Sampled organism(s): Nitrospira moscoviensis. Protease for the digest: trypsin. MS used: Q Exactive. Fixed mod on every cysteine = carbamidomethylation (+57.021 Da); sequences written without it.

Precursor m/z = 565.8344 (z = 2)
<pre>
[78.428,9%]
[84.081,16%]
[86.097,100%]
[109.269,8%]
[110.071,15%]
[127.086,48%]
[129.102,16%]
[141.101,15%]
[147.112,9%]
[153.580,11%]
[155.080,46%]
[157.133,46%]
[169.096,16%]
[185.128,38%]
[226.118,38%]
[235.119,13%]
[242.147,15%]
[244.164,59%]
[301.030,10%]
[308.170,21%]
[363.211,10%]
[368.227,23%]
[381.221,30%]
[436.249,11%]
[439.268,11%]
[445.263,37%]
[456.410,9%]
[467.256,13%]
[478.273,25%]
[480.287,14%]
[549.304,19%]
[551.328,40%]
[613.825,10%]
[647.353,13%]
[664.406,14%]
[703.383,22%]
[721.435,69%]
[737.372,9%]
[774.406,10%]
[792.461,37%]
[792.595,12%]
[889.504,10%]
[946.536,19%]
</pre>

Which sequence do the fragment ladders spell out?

Neutral mass 1129.654 Da (precursor m/z 565.8344, 2+).

y-ion series, C-terminus onward, starting at 19.018 (water plus a proton):
y1 147.112: +128.094 = K
y2 244.164: +97.052 = P
y3 381.221: +137.057 = H
y4 480.287: +99.066 = V
y5 551.328: +71.041 = A
y6 664.406: +113.078 = L/I
y7 721.435: +57.029 = G
y8 792.461: +71.026 = A
y9 889.504: +97.043 = P
y10 946.536: +57.032 = G
Gap from the last y ion to MH+: 184.13 = a gap consistent with A + L/I

b ladder from the N-terminus, baseline proton = 1.007:
b2 185.128: +184.121 = a gap consistent with A + L/I
b3 242.147: +57.019 = G
b? 467.256: +225.109 = a gap consistent with P + Q

These steps get as far as {184.121}GPAGLAVHPK, leaving the gaps open. Each L may be isoleucine.

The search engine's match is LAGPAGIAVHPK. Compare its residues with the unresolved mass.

Gap 184.121 -> LA (184.121)
The whole peptide comes to 1129.661 Da, against 1129.654 measured.

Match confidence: high
Fragment assignments:
86.10	imm. L/I
721.44	y7
244.16	y2
127.09	internal GP-CO
157.13	a2
155.08	internal GP
551.33	y5
226.12	internal AGP
185.13	b2
792.46	y8
445.26	y9++
381.22	y3
308.17	internal AVH
946.54	y10
169.10	internal PA
84.08	imm. K-NH3
129.10	y1-H2O
110.07	imm. H
141.10	internal PA-CO
242.15	b3
480.29	y4
664.41	y6
235.12	internal HP
467.26	b6
363.21	y3-H2O
889.50	y9
147.11	y1